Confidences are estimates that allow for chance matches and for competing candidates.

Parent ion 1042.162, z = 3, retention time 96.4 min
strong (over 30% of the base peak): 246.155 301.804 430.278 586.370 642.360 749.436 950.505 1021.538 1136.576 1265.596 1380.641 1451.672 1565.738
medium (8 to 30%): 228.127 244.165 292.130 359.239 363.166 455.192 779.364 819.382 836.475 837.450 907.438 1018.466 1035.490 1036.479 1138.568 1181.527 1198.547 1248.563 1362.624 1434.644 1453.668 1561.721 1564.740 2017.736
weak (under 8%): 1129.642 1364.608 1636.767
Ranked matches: {"LNFM(+15.99)NSLAQYYQALADEDANSYGVAIAR": 0.99}
Mods: oxidation on M4
Chemical formula: C137H206N36O46S
Monoisotopic mass: 3123.4608 Da
Explained intensity: 73%
Cleavages seen: 16 of 27
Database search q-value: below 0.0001
Precursor neutral mass: 3123.464 Da
Order not shown by the fragments: L1-A8, Y11-A13, G23-V24, A27-R28
Marked peaks: 246.155 y2+, 292.130 internal-QY, 359.239 y3+, 363.166 internal-AQY, 430.278 y4+, 455.192 internal-QYY, 586.370 y6+, 749.436 y7+, 819.382 b7-NH3+, 836.475 y8+, 907.438 b8+, 950.505 y9+, 1018.466 b9-NH3+, 1021.538 y10+, 1035.490 b9+, 1036.479 precursor-NH3+++, 1136.576 y11+, 1181.527 b10-NH3+, 1198.547 b10+, 1248.563 y12-NH3+, 1265.596 y12+, 1362.624 y13-H2O+, 1380.641 y13+, 1434.644 y14-NH3+, 1451.672 y14+, 1564.740 y15+

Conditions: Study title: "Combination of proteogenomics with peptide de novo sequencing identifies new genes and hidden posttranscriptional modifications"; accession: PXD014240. Sample species: Sordaria macrospora. The sample: strain: R19027 (wild type); genotype: wild type; genome: PRJNA391581; material: mycelium; time: 7 days; medium: BMM liquid medium; method: trypsin digestion, pH 8. Cleavage enzyme: trypsin.